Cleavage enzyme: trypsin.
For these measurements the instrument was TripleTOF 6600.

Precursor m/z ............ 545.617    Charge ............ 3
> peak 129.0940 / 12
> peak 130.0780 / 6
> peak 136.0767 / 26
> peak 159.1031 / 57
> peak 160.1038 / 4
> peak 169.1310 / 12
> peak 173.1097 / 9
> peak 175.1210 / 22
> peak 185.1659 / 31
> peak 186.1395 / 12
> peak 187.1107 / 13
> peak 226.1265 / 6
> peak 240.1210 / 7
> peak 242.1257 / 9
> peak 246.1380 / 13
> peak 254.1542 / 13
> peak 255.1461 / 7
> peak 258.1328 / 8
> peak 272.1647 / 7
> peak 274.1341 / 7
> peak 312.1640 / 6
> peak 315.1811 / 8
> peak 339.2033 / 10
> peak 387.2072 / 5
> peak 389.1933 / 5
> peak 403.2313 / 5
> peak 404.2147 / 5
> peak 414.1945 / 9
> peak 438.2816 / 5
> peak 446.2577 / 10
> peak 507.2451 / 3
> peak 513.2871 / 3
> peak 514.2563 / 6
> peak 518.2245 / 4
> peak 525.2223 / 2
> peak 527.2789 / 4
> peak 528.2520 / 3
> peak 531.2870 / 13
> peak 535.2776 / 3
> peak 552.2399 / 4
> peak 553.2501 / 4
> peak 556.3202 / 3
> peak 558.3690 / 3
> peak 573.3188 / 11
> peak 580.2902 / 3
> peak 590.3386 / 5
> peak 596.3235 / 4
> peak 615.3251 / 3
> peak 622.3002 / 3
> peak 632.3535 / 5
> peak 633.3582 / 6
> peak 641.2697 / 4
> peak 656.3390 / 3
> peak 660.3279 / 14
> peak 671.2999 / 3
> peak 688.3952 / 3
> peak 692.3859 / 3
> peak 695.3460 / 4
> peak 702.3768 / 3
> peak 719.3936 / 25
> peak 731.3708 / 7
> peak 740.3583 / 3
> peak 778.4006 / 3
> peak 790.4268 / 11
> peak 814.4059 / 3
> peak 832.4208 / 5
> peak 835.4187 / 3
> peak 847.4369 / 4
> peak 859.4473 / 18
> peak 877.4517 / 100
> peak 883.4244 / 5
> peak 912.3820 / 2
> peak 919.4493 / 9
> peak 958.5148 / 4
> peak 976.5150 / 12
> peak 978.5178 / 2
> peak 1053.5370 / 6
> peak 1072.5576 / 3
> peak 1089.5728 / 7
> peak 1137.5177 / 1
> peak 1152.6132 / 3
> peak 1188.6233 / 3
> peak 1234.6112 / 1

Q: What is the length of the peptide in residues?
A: A total of 15 residues.

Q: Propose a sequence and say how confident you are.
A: {"SVYPVGLSTAEQVER": "99%"}

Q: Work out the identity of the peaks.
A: 136.0767 imm. Y | 175.1210 y_1 | 660.3279 y_5 | 531.2870 y_4 | 187.1107 b_2 | 919.4493 y_8 | 731.3708 y_6 | 1089.5728 y_10 | 514.2563 y_4-NH3 | 403.2313 y_3 | 832.4208 y_7 | 814.4059 y_7-H2O | 513.2871 y_4-H2O | 1188.6233 y_11

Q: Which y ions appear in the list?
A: y1, y3, y4, y5, y6, y7, y8, y10 and y11.

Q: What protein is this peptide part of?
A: PEP phosphonomutase and related enzymes (Cgl1060, Q8NRI8), residues 183 to 197.